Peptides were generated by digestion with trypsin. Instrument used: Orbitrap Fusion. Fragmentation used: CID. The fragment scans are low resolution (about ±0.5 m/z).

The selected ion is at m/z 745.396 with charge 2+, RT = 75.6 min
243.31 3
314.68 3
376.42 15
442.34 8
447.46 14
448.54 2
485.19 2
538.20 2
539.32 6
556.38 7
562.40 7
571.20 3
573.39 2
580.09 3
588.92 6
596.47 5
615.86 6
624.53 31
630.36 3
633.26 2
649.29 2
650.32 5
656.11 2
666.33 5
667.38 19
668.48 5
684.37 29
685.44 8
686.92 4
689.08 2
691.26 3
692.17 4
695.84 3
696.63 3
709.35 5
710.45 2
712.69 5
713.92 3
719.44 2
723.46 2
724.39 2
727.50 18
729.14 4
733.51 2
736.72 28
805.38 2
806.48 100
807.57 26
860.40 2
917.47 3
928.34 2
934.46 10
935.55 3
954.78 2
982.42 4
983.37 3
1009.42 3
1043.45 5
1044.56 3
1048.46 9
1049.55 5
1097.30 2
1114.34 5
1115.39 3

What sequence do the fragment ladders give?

Precursor neutral mass is 1488.777 Da (m/z 745.396, charge state 2+).

The y-ion series, read from the C-terminus, with a start of 19.018 (water plus a proton):
y1 376.42: +357.40 = K(+229.16)
y2 447.46: +71.04 = A
y3 562.40: +114.94 = D
y4 709.35: +146.95 = F
y5 806.48: +97.13 = P
y6 934.46: +127.98 = Q
y7 1048.46: +114.00 = N
From the last y ion to the whole peptide (MH+): 441.32 = a gap (residues unknown)

From the N-terminus, the b series, with one proton (1.007) as its origin:
b2 243.31: +242.30 = a gap (could be E + L/I, or N + Q, in either order)
b4 442.34: +199.03 = a gap (could be A + Q, in either order)
b5 556.38: +114.04 = N
b6 684.37: +127.99 = Q
b? 1043.45: +359.08 = a gap (residues unknown)
Last b -> MH+ - H2O (whole peptide): 428.32 = a gap (could be A + K(+229.16), in either order)

So far the sequence reads [gap 242.30][gap 199.03]NQPFDAK(+229.16), with masses in place of the unread parts.

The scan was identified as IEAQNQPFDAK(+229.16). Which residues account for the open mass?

242.30 Da is IE, whose residues add up to 242.127.
199.03 Da is AQ, whose residues add up to 199.096.
Calculated mass 1488.778 Da; observed 1488.777 Da.

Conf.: 99%
Annotated peaks: 243.31: b2; 376.42: y1; 442.34: b4; 447.46: y2; 448.54: y2 13C; 539.32: b5-NH3; 556.38: b5; 562.40: y3; 624.53: y9++; 666.33: b6-H2O; 667.38: b6-NH3; 668.48: b6-NH3 13C; 684.37: b6; 685.44: b6 13C; 709.35: y4; 710.45: y4 13C; 736.72: precursor-H2O++; 806.48: y5; 807.57: y5 13C; 917.47: y6-NH3; 934.46: y6; 935.55: y6 13C; 1043.45: b9; 1044.56: b9 13C; 1048.46: y7; 1049.55: y7 13C